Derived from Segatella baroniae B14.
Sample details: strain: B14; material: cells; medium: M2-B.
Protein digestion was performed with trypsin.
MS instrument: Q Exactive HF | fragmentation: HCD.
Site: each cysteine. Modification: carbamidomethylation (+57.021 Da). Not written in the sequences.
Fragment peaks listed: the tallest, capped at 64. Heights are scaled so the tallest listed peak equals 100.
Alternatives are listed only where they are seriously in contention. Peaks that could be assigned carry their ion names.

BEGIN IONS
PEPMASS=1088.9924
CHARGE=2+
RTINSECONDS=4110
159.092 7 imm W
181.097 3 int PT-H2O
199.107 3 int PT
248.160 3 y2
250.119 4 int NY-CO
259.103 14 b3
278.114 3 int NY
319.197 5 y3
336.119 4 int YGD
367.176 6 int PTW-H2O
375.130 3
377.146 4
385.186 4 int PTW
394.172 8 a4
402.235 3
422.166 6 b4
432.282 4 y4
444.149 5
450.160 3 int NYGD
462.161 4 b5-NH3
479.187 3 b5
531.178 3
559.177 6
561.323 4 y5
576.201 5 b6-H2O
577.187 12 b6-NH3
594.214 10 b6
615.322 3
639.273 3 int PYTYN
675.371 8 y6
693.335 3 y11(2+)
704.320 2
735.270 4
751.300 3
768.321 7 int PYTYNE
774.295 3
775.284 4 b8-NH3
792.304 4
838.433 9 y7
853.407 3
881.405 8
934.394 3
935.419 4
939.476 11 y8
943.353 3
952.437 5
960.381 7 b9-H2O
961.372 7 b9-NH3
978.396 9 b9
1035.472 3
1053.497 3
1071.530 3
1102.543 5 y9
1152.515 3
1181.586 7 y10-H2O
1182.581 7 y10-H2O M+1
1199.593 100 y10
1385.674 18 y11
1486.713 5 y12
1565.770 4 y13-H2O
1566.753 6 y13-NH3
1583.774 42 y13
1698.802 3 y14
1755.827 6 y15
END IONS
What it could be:
1. SGNYGDPTWPYTYNELATK [0.99]
Modified residues: none
Molecular formula: C99H137N23O33
Theoretical neutral mass: 2175.9749 Da
Observed mass: 2175.970 Da
Order not fixed by the main ion series: S1-N3, T18-K19